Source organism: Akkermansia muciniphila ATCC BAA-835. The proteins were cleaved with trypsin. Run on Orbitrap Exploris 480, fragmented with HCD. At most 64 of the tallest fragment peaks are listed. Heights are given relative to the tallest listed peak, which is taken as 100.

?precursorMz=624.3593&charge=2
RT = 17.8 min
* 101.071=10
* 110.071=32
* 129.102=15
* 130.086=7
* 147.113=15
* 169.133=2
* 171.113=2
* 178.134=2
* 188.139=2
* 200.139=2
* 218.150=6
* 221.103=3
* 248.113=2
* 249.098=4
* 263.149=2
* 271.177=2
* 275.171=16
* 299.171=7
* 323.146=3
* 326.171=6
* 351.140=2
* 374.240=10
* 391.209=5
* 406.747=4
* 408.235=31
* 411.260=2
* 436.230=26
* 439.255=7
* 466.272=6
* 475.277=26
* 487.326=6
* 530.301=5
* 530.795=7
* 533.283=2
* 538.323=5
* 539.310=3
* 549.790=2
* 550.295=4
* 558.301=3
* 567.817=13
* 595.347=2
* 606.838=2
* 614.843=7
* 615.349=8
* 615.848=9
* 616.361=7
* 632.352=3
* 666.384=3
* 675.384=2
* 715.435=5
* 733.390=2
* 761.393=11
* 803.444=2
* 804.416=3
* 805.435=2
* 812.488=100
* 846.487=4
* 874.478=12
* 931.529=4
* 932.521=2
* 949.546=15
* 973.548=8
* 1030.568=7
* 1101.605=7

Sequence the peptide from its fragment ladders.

Converting the precursor at m/z 624.3593 (2+) to neutral mass gives 1246.704 Da.

y ions: C-terminus first, starting mass water plus a proton (19.018):
y1 147.113: +128.095 = K
y2 218.150: +71.037 = A
y3 275.171: +57.021 = G
y4 374.240: +99.069 = V
y5 487.326: +113.086 = L/I
y6 616.361: +129.035 = E
y7 715.435: +99.074 = V
y8 812.488: +97.053 = P
y9 949.546: +137.058 = H
Beyond the last y ion, up to the whole peptide (MH+): 298.17 = a gap, left open

b series, read from the N-terminus, beginning at a proton (1.007):
b2 171.113: +170.106 = a gap that could be A + V, or G + L/I
b3 299.171: +128.058 = Q
b4 436.230: +137.059 = H
b5 533.283: +97.053 = P
b6 632.352: +99.069 = V
b7 761.393: +129.041 = E
b8 874.478: +113.085 = L/I
b9 973.548: +99.070 = V
b10 1030.568: +57.020 = G
b11 1101.605: +71.037 = A
From the final b ion to the whole peptide (MH+ minus water): 128.10 = K

So far the sequence reads {170.106}QHPVELVGAK, with masses in place of the unread parts. L = Leu or Ile.

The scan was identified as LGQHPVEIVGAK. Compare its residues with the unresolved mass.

- LG: calculated 170.106, observed 170.106
The whole peptide comes to 1246.703 Da, against 1246.704 measured.

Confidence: 0.99
Ions assigned: 101.071: immonium Q, 110.071: immonium H, 129.102: y1-H2O, 130.086: y1-NH3, 147.113: y1, 171.113: b2, 200.139: y2-H2O, 218.150: y2, 271.177: a3, 275.171: y3, 299.171: b3, 323.146: internal GQH, 326.171: internal PVE, 374.240: y4, 406.747: y8++, 408.235: a4, 436.230: b4, 439.255: internal PVEI, 466.272: y9-H2O++, 475.277: y9++, 487.326: y5, 530.301: y10-H2O++, 530.795: y10-NH3++, 533.283: b5, 538.323: internal PVEIV, 539.310: y10++, 567.817: y11++, 595.347: internal PVEIVG, 615.349: prec-H2O++, 615.848: prec-NH3++, 616.361: y6, 632.352: b6, 715.435: y7, 761.393: b7, 812.488: y8, 846.487: a8, 874.478: b8, 931.529: y9-H2O, 932.521: y9-NH3, 949.546: y9, 973.548: b9, 1030.568: b10, 1101.605: b11